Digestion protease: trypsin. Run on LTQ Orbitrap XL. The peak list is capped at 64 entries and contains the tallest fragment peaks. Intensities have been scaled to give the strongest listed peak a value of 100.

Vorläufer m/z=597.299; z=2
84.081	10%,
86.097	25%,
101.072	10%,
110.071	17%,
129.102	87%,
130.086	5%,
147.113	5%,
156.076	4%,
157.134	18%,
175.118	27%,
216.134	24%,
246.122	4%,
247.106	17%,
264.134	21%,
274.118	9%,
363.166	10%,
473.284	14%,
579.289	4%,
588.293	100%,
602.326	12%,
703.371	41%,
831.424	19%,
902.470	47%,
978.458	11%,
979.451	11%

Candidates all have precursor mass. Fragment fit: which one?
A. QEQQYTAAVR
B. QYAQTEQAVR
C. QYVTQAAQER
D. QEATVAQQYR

Answer: B

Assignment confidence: 99%
Ions assigned: 101.072 (a1+), 175.118 (y1+), 264.134 (a2+), 274.118 (b2-H2O+), 363.166 (b3+), 473.284 (y4+), 588.293 (precursor-H2O++), 602.326 (y5+), 703.371 (y6+), 831.424 (y7+), 902.470 (y8+)